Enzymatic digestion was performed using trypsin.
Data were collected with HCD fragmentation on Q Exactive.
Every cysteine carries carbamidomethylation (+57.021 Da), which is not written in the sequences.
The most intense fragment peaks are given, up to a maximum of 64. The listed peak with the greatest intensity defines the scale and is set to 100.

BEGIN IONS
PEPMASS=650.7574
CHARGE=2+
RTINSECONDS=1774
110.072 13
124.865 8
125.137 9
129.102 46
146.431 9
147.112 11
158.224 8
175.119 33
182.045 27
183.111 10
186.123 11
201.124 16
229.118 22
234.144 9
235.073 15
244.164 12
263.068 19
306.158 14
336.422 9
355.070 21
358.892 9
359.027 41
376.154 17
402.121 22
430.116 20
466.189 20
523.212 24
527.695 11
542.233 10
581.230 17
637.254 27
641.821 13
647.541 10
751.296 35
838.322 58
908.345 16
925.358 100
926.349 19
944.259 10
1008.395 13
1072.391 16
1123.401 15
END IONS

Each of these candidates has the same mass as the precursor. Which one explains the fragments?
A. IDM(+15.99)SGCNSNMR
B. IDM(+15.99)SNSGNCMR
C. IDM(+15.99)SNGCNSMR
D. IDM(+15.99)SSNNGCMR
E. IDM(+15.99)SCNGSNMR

Final answer: D, IDM(+15.99)SSNNGCMR. Match counts for b and y ions: 7 for A, 9 for B, 7 for C, 11 for D and 7 for E.

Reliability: very high
Annotation: y1 = 175.119, a2 = 201.124, b2 = 229.118, int(M(+15.99)S) = 235.073, int(DM(+15.99)) = 263.068, y2 = 306.158, b3 = 376.154, y3 = 466.189, y4 = 523.212, y9-H2O(2+) = 527.695, y5 = 637.254, y6 = 751.296, y7 = 838.322, y8-NH3 = 908.345, y8 = 925.358, y9-CH4SO = 1008.395, y9 = 1072.391